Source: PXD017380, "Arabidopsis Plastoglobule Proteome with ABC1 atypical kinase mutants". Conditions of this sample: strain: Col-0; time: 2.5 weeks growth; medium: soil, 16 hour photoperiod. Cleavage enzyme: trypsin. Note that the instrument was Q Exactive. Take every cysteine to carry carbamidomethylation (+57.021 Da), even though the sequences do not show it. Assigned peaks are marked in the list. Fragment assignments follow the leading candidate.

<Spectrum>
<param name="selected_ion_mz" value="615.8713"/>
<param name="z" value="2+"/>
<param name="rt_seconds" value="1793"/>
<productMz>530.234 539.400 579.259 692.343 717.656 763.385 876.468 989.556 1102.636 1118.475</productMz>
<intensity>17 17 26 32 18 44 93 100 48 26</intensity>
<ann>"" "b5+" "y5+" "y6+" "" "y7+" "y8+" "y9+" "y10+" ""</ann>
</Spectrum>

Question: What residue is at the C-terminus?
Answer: Lysine, written K.

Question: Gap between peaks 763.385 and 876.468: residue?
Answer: Gap of 113.083 observed, consistent with residue mass 113.084 for leucine or isoleucine (L/I).

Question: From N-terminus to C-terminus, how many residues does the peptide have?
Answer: Its length is 11 residues.

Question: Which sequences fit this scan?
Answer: KLILALTEDSK
How sure: 99%
Competing matches: none close

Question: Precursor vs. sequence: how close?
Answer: Referenced to the computed m/z of 615.8688, the error is +4.0 ppm.

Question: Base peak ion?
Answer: The annotation at m/z 989.556 is y9+, which stands for the last 9 residues (ILALTEDSK), charge 1+.